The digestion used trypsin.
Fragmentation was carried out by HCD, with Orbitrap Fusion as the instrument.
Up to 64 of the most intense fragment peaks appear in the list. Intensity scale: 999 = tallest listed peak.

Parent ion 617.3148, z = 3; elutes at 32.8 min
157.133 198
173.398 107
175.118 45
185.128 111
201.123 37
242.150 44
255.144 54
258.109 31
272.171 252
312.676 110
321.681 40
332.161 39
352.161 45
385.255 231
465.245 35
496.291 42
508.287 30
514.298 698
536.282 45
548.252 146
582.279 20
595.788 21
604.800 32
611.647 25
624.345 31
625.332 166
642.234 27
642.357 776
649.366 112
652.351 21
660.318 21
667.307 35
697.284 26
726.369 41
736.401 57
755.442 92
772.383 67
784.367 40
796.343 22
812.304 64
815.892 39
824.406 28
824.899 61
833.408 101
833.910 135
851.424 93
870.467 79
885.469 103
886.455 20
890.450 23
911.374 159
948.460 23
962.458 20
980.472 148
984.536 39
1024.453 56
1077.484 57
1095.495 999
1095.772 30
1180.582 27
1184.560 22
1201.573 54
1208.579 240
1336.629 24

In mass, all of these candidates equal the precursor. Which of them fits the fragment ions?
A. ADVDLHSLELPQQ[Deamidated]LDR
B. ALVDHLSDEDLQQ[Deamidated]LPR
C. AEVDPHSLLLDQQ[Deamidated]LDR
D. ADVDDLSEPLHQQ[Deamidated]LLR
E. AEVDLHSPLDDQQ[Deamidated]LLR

B, namely ALVDHLSDEDLQQ[Deamidated]LPR. The matched b and y ions number 4 for A, 21 for B, 1 for C, 1 for D and 1 for E.

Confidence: 99%
Marked peaks: a(2)+ (157.133) | y(1)+ (175.118) | b(2)+ (185.128) | int LS (201.123) | int LQ (242.150) | y(2)-NH3+ (255.144) | int QQ[Deamidated] (258.109) | y(2)+ (272.171) | y(5)++ (321.681) | int VDH (352.161) | y(3)+ (385.255) | int LVDH (465.245) | y(4)-H2O+ (496.291) | a(5)+ (508.287) | y(4)+ (514.298) | b(5)+ (536.282) | b(10)++ (548.252) | b(11)-H2O++ (595.788) | b(11)++ (604.800) | y(5)-NH3+ (625.332) | y(5)+ (642.357) | b(6)+ (649.366) | b(7)+ (736.401) | y(6)+ (755.442) | y(14)-H2O++ (824.406) | y(14)-NH3++ (824.899) | y(14)++ (833.408) | y(14)++ isotope (833.910) | b(8)+ (851.424) | y(7)+ (870.467) | b(9)-H2O+ (962.458) | b(9)+ (980.472) | b(10)-H2O+ (1077.484) | b(10)+ (1095.495) | a(11)+ (1180.582) | y(10)+ (1201.573) | b(11)+ (1208.579) | b(12)+ (1336.629)